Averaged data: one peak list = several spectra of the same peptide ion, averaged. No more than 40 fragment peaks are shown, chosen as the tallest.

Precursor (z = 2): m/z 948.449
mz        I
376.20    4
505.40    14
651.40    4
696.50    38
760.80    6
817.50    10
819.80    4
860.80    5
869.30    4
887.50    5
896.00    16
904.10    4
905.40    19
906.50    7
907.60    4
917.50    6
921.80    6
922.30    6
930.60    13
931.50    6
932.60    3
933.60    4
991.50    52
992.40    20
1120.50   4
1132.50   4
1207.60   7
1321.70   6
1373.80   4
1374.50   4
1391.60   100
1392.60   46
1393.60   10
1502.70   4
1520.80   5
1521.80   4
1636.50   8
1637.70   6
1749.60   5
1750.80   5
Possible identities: {"VYIEPSSEPENFEDIK": "99%"}
Mods: none; Formula: C85H126N18O31; Calculated mass: 1894.8836 Da; Bonds covered: 9 of 15; Source protein: COP9 signalosome complex subunit 1 (csn1, O94308); Protein positions: 362-377; Order not fixed by the main ion series: V1-Y2, P5-S6, P9-N11, F12-D14
Peak labels: y5 (651.40) | y8 (991.50) | y9 (1120.50) | y10 (1207.60) | y12 (1391.60) | y12 2+ (696.50) | y13 (1520.80) | y13 2+ (760.80) | y14 2+ (817.50) | b3 (376.20) | b4 (505.40) | b8 (905.40) | b14 (1636.50) | b15 (1749.60) | y13-H2O (1502.70) | b8-H2O (887.50) | b8 13C (906.50) | y8 13C (992.40) | b14 13C (1637.70)

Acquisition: The sample was prepared from Schizosaccharomyces pombe. Fragmentation: CID. Fragments were measured at unit resolution, so match them within 0.5 m/z.